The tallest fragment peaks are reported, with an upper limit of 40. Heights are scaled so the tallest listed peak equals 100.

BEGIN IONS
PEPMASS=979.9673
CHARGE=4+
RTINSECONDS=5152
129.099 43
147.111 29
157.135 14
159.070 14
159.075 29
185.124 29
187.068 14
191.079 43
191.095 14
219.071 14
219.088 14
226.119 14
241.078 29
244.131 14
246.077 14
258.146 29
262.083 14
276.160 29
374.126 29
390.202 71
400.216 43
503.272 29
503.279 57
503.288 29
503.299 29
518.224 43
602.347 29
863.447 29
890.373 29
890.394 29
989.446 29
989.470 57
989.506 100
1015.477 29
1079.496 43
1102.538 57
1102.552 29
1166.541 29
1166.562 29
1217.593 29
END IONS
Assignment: M(ox)AGEIKDEVIDADDSLEEDFKAEAISSENM(ox)VLNEK [0.90]
Elemental formula: C163H262N40O67S2 | Monoisotopic mass: 3915.7765 Da | Share of listed intensity explained: 47% | Bonds covered: 12 of 34 | Source protein: ATP synthase subunit beta, mitochondrial (ATP2, P38482) | Protein positions: 531-565 | Residues the ladder does not order: M1-I5, K6-E8, A12-I25, S27-M30
Marked peaks:
mz,ion
147.11,y1
276.16,y2
390.20,y3
503.28,y4
602.35,y5
1079.50,y9
1166.54,y10
518.22,b5
890.39,b8
989.47,b9
1102.54,b10
1217.59,b11
258.15,y2-H2O
244.13,int(KD)
262.08,int(NM(ox))
400.22,int(KAEA)

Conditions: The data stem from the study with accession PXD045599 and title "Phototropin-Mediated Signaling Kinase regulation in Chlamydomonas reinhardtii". Derived from Chlamydomonas reinhardtii. Phosphoproteomics of Chlamydomonas reinhardtii wild type and phototropin mutant cells to find kinases in the phototropin signaling pathway. Cells were dark acclimated and then exposed to blue light. Protease used: trypsin. MS instrument: TripleTOF 5600.